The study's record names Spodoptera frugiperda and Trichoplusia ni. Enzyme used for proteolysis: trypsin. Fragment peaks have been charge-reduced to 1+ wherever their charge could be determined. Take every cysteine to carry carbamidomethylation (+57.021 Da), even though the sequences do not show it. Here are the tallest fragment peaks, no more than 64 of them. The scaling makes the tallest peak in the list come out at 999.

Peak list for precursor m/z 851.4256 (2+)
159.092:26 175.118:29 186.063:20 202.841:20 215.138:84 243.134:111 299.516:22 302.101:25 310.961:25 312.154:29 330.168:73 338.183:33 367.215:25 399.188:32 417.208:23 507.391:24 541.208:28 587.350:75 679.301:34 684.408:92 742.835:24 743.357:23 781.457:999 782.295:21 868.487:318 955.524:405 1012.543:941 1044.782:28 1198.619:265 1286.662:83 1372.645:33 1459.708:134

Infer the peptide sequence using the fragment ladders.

The precursor, m/z 851.4256 with charge state 2+, has neutral mass 1700.837 Da.

y series, reading in from the C-terminus, initial value water plus a proton (19.018):
y1 175.118: +156.100 = R
y? 587.350: +412.232 = residues left unassigned
y? 684.408: +97.058 = P
y? 781.457: +97.049 = P
y? 868.487: +87.030 = S
y? 955.524: +87.037 = S
y? 1012.543: +57.019 = G
y? 1198.619: +186.076 = W
y? 1459.708: +261.089 = possibly C(+57.02) + T, or M(+15.99) + N (order not shown)
Whole peptide (MH+) minus the last y ion: 242.14 = possibly E + L/I, or K + N (order not shown)

The b series is read from the N-terminus and starts from a proton (1.007):
b2 243.134: +242.127 = possibly E + L/I, or K + N (order not shown)
b3 330.168: +87.034 = S

Between the cleavages of b 330.168 and y 1198.619, by the precursor mass: 174.06 = maybe S + S

These steps get as far as [gap 242.127]S[gap 174.06]WGSSPP[gap 412.232]R, leaving the gaps open.

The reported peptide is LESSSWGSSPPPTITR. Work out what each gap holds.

242.127 Da is LE, whose residues add up to 242.127.
174.06 Da is SS, whose residues add up to 174.064.
412.232 Da is PTIT, whose residues add up to 412.232.
The peptide's calculated mass is 1700.837 Da.

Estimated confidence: almost certain
Labelled peaks: 159.092 [W immonium], 175.118 [y1], 215.138 [a2], 243.134 [b2], 312.154 [b3-H2O], 330.168 [b3], 399.188 [b4-H2O], 587.350 [y5], 684.408 [y6], 781.457 [y7], 868.487 [y8], 955.524 [y9], 1012.543 [y10], 1198.619 [y11], 1459.708 [y14]